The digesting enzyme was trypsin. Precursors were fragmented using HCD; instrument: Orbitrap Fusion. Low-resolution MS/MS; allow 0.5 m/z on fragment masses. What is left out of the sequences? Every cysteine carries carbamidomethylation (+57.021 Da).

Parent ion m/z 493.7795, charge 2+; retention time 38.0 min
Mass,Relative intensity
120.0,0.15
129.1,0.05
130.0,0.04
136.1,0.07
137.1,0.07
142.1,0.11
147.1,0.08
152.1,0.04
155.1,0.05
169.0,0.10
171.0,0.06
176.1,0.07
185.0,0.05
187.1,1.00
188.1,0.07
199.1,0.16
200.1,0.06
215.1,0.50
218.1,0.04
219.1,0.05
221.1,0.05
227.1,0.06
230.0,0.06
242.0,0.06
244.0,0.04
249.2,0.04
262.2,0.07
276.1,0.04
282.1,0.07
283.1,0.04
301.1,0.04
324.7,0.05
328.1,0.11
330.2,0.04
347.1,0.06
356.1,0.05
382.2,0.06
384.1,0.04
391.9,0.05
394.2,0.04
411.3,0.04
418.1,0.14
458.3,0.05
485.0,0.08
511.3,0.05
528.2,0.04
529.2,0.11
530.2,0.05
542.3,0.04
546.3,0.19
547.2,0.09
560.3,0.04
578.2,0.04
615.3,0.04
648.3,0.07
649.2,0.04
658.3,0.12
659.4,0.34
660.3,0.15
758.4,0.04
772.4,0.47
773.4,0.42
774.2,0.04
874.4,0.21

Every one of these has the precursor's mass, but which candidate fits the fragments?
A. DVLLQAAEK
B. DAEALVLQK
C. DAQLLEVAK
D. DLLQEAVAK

The peptide is DVLLQAAEK (A). Matched fragment ions of the b and y series: 10 for A, 4 for B, 3 for C and 3 for D.

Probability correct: 99%
Interpreted peaks: y1-H2O at 129.1, y1 at 147.1, a2 at 187.1, b2 at 215.1, y2 at 276.1, b3 at 328.1, y3 at 347.1, y4 at 418.1, y5-H2O at 528.2, y5-NH3 at 529.2, y5-NH3 isotope at 530.2, y5 at 546.3, y5 isotope at 547.2, y6 at 659.4, y6 isotope at 660.3, y7 at 772.4